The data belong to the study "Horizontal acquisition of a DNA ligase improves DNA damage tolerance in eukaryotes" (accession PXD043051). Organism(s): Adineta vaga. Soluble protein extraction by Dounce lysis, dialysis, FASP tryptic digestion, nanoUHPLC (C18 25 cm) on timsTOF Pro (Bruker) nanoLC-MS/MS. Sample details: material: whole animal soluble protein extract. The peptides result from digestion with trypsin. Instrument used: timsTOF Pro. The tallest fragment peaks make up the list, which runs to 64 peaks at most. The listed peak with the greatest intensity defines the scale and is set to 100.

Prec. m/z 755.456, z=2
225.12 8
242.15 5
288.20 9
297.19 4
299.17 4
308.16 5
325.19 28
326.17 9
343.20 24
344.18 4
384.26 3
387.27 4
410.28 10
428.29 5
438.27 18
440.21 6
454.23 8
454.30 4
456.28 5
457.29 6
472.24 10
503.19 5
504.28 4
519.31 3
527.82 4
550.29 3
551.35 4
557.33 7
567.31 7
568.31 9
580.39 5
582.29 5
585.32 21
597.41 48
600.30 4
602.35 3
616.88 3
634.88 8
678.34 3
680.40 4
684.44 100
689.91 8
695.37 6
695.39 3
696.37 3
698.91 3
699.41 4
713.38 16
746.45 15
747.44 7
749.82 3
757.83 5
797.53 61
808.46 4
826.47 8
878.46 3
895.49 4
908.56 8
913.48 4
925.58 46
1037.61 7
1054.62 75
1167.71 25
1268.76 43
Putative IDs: {"LQTIEQLSPLVLR": "99%"}
PTMs: none; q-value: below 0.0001
Annotated peaks:
ion	m/z
y2	288.20
y3	387.27
y5	597.41
y6	684.44
y7	797.53
y8	925.58
y9	1054.62
y9++	527.82
y10	1167.71
y11	1268.76
y11++	634.88
y12++	698.91
b2	242.15
b3	343.20
b4	456.28
b5	585.32
b6	713.38
b7	826.47
y8-NH3	908.56
y8-H2O++	454.30
y9-NH3	1037.61
y12-H2O++	689.91
b2-NH3	225.12
b3-H2O	325.19
b3-NH3	326.17
b4-H2O	438.27
b5-H2O	567.31
b6-H2O	695.37
b7-H2O	808.46
b8-H2O	895.49
a4	428.29
a5	557.33
precursor-H2O++	746.45
int TIE	344.18
int QTIE	472.24
y12++ isotope	699.41